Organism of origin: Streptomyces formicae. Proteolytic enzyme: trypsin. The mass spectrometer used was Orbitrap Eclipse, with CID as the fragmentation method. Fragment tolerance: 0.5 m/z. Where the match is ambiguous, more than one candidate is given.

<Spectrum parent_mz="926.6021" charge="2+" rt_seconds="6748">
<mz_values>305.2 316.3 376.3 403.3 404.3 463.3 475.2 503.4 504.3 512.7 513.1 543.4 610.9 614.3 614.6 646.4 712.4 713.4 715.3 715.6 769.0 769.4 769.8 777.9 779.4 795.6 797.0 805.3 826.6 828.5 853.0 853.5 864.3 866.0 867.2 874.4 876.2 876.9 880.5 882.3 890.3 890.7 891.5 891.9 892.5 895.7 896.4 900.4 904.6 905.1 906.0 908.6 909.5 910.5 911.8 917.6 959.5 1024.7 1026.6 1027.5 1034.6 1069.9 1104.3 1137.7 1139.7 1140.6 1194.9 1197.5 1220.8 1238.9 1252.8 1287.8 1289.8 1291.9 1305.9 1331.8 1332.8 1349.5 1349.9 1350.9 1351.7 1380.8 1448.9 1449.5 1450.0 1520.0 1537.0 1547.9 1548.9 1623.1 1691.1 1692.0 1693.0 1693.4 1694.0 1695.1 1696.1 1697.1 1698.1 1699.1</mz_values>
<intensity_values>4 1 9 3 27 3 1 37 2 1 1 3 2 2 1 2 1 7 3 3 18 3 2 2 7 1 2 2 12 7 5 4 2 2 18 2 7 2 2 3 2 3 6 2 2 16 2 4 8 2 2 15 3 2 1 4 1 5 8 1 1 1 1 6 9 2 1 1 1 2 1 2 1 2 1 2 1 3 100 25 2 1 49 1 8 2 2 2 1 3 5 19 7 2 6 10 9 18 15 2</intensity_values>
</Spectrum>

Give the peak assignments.
543.4: y5
715.3: y7 +TA
828.5: y8 +L
1026.6: y10 +VV
1139.7: y11 +L
1349.9: y13 +PL
1448.9: y14 +V
404.3: b1 +[TMTpro]-V
503.4: b2 +V
713.4: b4 +PL
826.6: b5 +L
1024.7: b7 +VV
1137.7: b8 +L
1537.0: b12
769.0: b12++
867.2: b14++ +PV
376.3: a1
917.6: prec-H2O++
504.3: b2 13C
1027.5: y10 13C
1140.6: y11 13C
1350.9: y13 13C

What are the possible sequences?
[TMTpro]-VVPLLVVLTAARPVT
Confidence in the match: 99%

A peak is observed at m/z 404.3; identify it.
The ion b1 gives the peak at m/z 404.3; it corresponds to the first residue (V), charge 1+.